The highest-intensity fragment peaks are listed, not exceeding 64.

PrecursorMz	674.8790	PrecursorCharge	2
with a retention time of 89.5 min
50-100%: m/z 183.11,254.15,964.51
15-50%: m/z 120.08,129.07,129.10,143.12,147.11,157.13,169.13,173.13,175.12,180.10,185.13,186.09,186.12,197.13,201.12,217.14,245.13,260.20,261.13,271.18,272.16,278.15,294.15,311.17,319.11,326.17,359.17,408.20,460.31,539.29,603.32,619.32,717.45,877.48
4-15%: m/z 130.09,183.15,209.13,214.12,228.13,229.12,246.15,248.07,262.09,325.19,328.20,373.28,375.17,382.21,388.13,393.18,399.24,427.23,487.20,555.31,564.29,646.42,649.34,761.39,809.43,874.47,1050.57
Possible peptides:
#1 ISAISC[Carbamidomethyl]ASVSLLK [very high]
Intensity explained: 42% | Bonds covered: 10 of 12 | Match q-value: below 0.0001
Fragment ions:
- 254.15: b3-18
- 183.11: b2-18
- 964.51: y9
- 201.12: b2
- 173.13: a2
- 272.16: b3
- 460.31: y4
- 539.29: y10^2
- 147.11: y1
- 129.10: y1-18
- 319.11: SC[Carbamidomethyl]A internal
- 260.20: y2
- 717.45: y7
- 877.48: y8
- 130.09: y1-17
- 646.42: y6
- 373.28: y3
Further peaks fit a co-eluting peptide: IM[Oxidation]NVLGTPIDMK, 2+, precursor 674.35. Ions: b2 261.13, y2 278.15, b3 375.17, y3 393.18, y5 603.32, y7 761.39, y8 874.47

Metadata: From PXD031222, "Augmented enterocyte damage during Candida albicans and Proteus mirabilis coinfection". Organisms in this study: Candida albicans and Proteus mirabilis HI4320. Experimental condition: strain: HI4320; medium: KBM cell culture medium; treatment: none (unconditioned medium); time: 5 h. Protease used: trypsin. The instrument in this experiment was Q Exactive HF.